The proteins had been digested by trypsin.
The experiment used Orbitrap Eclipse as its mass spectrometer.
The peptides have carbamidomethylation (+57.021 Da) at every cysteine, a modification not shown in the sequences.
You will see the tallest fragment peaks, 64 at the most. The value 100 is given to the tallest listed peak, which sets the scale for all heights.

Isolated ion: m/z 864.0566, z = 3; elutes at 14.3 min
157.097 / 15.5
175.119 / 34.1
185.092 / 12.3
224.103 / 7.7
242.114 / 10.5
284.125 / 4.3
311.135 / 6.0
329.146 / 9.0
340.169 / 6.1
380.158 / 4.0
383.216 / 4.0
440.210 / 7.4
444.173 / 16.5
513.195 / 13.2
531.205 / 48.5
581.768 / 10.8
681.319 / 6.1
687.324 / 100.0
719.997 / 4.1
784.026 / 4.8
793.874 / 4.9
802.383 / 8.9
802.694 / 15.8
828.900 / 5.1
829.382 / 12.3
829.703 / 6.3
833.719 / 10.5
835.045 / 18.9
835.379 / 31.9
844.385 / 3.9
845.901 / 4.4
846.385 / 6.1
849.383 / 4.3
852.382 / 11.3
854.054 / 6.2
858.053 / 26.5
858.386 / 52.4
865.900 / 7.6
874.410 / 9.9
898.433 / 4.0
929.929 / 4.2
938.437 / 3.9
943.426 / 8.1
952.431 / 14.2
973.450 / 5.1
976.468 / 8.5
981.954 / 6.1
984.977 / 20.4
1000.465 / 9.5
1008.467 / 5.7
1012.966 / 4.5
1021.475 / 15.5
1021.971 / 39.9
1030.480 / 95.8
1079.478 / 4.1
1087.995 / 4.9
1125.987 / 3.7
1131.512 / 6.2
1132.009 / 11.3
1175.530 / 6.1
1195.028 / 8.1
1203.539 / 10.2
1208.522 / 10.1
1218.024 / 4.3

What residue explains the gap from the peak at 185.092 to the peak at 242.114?
The distance between the peaks is 57.022, which fits the residue mass of glycine (G), 57.021.

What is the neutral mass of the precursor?
2589.148 Da = 3 × (m/z − 1.00728).

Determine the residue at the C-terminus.
Residue: arginine (R).

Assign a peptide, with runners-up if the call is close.
SPGSSDPSQGSPTSRPGEAETSCRR
Chance of being right: 99%

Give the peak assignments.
{"1030.480": "y19 2+", "858.386": "prec-NH3 3+", "531.205": "b6", "1021.971": "y19-NH3 2+", "175.119": "y1", "835.379": "y24 3+ iso1", "858.053": "prec-H2O 3+", "835.045": "y24 3+", "444.173": "int PGSSD", "802.694": "y23 3+", "1021.475": "y19-H2O 2+", "157.097": "a2", "513.195": "b6-H2O", "185.092": "b2", "1132.009": "y21 2+ iso1", "581.768": "y10 2+", "242.114": "b3", "1203.539": "y23 2+", "1208.522": "b24 2+", "874.410": "y16 2+", "329.146": "b4", "802.383": "y14 2+", "1195.028": "y23-NH3 2+", "224.103": "b3-H2O", "865.900": "y16-NH3 2+", "440.210": "y7 2+", "1131.512": "y21 2+", "340.169": "y5 2+", "981.954": "y18 2+", "311.135": "b4-H2O", "973.450": "y18-NH3 2+", "1087.995": "y20 2+", "793.874": "y14-NH3 2+", "845.901": "y15 2+", "284.125": "int PGE", "929.929": "y17-NH3 2+", "1079.478": "y20-NH3 2+", "938.437": "y17 2+"}